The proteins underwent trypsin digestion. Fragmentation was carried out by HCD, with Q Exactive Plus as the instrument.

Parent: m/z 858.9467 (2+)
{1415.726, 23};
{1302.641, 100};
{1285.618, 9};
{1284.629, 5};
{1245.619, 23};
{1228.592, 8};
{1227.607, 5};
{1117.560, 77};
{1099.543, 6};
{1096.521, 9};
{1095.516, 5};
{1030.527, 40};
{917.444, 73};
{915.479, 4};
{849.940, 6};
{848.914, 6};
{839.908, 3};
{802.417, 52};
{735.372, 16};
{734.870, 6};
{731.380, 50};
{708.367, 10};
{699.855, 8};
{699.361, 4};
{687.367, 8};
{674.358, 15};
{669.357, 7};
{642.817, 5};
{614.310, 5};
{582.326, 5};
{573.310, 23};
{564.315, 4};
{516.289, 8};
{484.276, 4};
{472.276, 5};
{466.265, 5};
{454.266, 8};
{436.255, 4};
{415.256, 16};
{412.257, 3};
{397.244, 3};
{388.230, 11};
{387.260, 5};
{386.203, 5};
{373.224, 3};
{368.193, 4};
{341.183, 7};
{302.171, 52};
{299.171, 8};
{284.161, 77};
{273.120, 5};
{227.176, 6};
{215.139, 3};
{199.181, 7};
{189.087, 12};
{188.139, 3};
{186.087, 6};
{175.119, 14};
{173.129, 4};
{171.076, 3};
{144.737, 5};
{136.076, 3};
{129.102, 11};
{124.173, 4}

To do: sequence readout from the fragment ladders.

The uncharged mass of the precursor at m/z 858.9467 (2+) is 1715.879 Da.

y series, read from the C-terminus, beginning at water plus a proton (19.018):
y1 175.119: +156.101 = R
y ion 388.230: +213.111 = a gap that fits G + R, or N + V (order open)
y ion 516.289: +128.059 = a gap that fits Q, or A + G (order open)
y ion 573.310: +57.021 = G
y ion 674.358: +101.048 = T
y ion 731.380: +57.022 = G
y ion 802.417: +71.037 = A
y ion 917.444: +115.027 = D
y ion 1030.527: +113.083 = L/I
y ion 1117.560: +87.033 = S
y ion 1245.619: +128.059 = Q
y ion 1302.641: +57.022 = G
y ion 1415.726: +113.085 = L/I
Between the last y ion and the whole peptide (MH+): 301.16 = a gap, not read here

b ions: N-terminus first, starting mass one proton (1.007):
b2 189.087: +188.080 = a gap that fits G + M, or S + T (order open)
b3 302.171: +113.084 = L/I
b4 415.256: +113.085 = L/I
b5 472.276: +57.020 = G
b7 687.367: +215.091 = a gap that fits N + T, or Q + S (order open)
b9 915.479: +228.112 = a gap that fits D + L/I, or E + V, or M + P (order open)

Partial sequence: <188.080>LLGQSLDAGTG<128.059><213.111>R. I and L are not distinguished.

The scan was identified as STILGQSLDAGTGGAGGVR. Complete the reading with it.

ST weighs 188.080, for the gap of 188.080.
GA weighs 128.059, for the gap of 128.059.
GGV weighs 213.111, for the gap of 213.111.
Its calculated mass is 1715.880 Da, and the precursor gives 1715.879.

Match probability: 0.99
Ions assigned: 171.076 = b_2-18 | 175.119 = y_1 | 186.087 = internal GQ | 189.087 = b_2 | 199.181 = internal IL-28 | 215.139 = internal TI | 227.176 = internal IL | 273.120 = internal GQS | 284.161 = b_3-18 | 299.171 = internal LGQ | 302.171 = b_3 | 386.203 = internal LGQS | 387.260 = a_4 | 388.230 = y_4 | 397.244 = b_4-18 | 412.257 = internal ILGQ | 415.256 = b_4 | 454.266 = b_5-18 | 472.276 = b_5 | 516.289 = y_6 | 573.310 = y_7 | 582.326 = b_6-18 | 614.310 = y_14-18^2+ | 642.817 = y_15-18^2+ | 669.357 = b_7-18 | 674.358 = y_8 | 687.367 = b_7 | 699.361 = y_16-18^2+ | 699.855 = y_16-17^2+ | 708.367 = y_16^2+ | 731.380 = y_9 | 802.417 = y_10 | 849.940 = prec-18^2+ | 915.479 = b_9 | 917.444 = y_11 | 1030.527 = y_12 | 1099.543 = y_13-18 | 1117.560 = y_13 | 1227.607 = y_14-18 | 1228.592 = y_14-17 | 1245.619 = y_14 | 1284.629 = y_15-18 | 1285.618 = y_15-17 | 1302.641 = y_15 | 1415.726 = y_16